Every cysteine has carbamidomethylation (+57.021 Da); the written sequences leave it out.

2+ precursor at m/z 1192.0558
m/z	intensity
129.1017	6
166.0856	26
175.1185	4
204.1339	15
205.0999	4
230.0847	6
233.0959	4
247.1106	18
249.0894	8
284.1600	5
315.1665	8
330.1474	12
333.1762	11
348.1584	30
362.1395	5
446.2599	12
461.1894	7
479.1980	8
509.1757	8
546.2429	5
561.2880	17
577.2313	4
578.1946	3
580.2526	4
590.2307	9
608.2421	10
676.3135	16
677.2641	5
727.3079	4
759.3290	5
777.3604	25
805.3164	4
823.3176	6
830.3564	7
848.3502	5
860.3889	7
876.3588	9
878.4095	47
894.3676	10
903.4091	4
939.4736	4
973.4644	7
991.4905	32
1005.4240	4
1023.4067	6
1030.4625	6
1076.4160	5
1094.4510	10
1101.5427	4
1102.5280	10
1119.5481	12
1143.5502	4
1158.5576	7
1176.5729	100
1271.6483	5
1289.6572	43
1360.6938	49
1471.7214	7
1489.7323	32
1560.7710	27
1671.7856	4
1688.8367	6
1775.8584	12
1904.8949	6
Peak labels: 204.1339: y2 | 333.1762: y3 | 446.2599: y4 | 561.2880: y5 | 676.3135: y6 | 777.3604: y7 | 878.4095: y8 | 991.4905: y9 | 1119.5481: y10 | 1176.5729: y11 | 1289.6572: y12 | 1360.6938: y13 | 1489.7323: y14 | 1560.7710: y15 | 1688.8367: y16 | 1775.8584: y17 | 1904.8949: y18 | 247.1106: b2 | 348.1584: b3 | 479.1980: b4 | 608.2421: b5 | 894.3676: b8 | 1023.4067: b9 | 1094.4510: b10 | 129.1017: y1-H2O | 315.1665: y3-H2O | 1101.5427: y10-H2O | 1102.5280: y10-NH3 | 1158.5576: y11-H2O | 1271.6483: y12-H2O | 1471.7214: y14-H2O | 284.1600: b3-CH4SO | 330.1474: b3-H2O | 461.1894: b4-H2O | 590.2307: b5-H2O | 677.2641: b6-H2O | 759.3290: b7-CH4SO | 805.3164: b7-H2O | 876.3588: b8-H2O | 205.0999: internal-TM-CO | 233.0959: internal-TM | 249.0894: internal-M(+15.99)T | 362.1395: internal-TME | 509.1757: internal-M(+15.99)TME
Possible peptides:
- VM(+15.99)TMESQAEALGQLTTDDLEGK: 0.99
Precursor error: +1.7 ppm; Bonds covered: 19 of 21; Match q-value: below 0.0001; Protein: Membrane-associated protein VIPP1, chloroplastic (VIPP1, Q03943); Position in protein: 235-256; Observed mass: 2382.097 Da; Order not shown by the fragments: V1-M2, G21-K22

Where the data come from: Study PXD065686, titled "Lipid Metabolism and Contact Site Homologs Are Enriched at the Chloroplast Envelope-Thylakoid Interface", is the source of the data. The material is from Lathyrus oleraceus. The proteins were cleaved with trypsin. The data come from Orbitrap Eclipse.